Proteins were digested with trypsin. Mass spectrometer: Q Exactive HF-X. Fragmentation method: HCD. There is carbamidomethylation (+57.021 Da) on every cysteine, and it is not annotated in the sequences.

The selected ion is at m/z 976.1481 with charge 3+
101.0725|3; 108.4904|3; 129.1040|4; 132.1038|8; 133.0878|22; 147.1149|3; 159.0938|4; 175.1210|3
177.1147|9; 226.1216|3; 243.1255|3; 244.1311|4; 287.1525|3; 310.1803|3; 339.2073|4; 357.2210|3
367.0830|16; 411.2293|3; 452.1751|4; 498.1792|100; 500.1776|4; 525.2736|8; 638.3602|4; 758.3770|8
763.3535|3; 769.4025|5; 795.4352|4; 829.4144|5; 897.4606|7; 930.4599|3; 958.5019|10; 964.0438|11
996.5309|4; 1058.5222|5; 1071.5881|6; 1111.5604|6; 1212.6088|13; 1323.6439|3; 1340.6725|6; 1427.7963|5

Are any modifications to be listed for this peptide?
No reportable modification.

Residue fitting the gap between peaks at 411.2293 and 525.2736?
Difference 114.0443, in line with asparagine (N) (residue mass 114.0429).

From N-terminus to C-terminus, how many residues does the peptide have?
Peptide length = 25 residues.

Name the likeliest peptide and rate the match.
AKDESQVATQWNDLQTDVQMINTYK (0.99)

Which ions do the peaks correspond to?
immonium Q: 101.07
y1-H2O: 129.10
y1: 147.11
immonium W: 159.09
y2: 310.18
y3: 411.23
y4: 525.27
y5: 638.36
b7: 758.38
y6: 769.40
b8: 829.41
y7: 897.46
b9: 930.46
y8: 996.53
b10: 1058.52
y9: 1111.56
y10: 1212.61
y11-NH3: 1323.64
y11: 1340.67

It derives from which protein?
Capsular polysaccharide biosynthesis protein CpsC (MX635_03885, A0AAW8R991, Carnobacterium divergens), residues 55 to 79; number of other genes with the same peptide: 1.

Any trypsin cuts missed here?
1, namely after K2.

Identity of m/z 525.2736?
The ion at m/z 525.2736 is y4, corresponding to the last 4 residues (NTYK), charge 1+.

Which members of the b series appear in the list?
b7, b8, b9 and b10.